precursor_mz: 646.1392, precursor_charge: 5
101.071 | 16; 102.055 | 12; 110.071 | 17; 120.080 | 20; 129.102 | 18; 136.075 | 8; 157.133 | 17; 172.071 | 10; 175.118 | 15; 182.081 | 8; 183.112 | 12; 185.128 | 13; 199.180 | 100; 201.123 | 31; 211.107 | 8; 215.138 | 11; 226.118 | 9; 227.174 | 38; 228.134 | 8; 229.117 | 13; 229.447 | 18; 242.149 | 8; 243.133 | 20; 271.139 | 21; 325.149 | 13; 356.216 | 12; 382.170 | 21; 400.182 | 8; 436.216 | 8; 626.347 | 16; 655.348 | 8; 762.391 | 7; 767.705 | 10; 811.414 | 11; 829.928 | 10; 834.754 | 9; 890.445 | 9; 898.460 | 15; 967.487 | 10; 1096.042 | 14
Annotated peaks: 175.118 y1; 762.391 y7; 890.445 y9; 829.928 y16(2+); 898.460 y17(2+); 834.754 y24(3+); 227.174 b2; 356.216 b3; 626.347 b6; 199.180 a2; 228.134 internal GVA; 271.139 internal VNG; 400.182 internal EVNG; 101.071 imm Q; 102.055 imm E; 110.071 imm H
Best match: LLEVNGVALQGAEHHEAVEALRGAGTAVQMR
Conf.: 90%
Other contenders: none
PTMs: none | Precursor error: -2.5 ppm | Bonds covered: 9 of 30 | Measured neutral mass: 3225.660 Da | Residues the ladder does not order: V4-G6, A8-H14, E16-R22, G23-A24, G25-M30

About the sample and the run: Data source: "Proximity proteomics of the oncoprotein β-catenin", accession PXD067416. The sample material stems from Homo sapiens. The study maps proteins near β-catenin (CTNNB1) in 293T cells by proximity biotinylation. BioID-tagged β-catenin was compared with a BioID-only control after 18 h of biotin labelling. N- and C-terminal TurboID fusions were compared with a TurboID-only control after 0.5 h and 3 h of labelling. Transfected 293T cells were labelled with biotin, lysed in RIPA buffer, and biotinylated proteins were captured on streptavidin beads and digested on-bead with trypsin. Peptides were run on nano-LC C18 (60 min) with Orbitrap Velos Pro data-dependent CID. Sample conditions: strain: HEK293T; material: cells, streptavidin pull-down of biotinylated proteins; treatment: biotin; dose: 500 µM biotin; time: 0.5 h biotin labelling; medium: DMEM with 10% fetal bovine serum. Digest: trypsin. Instrument = LTQ Orbitrap Velos; fragmentation = HCD.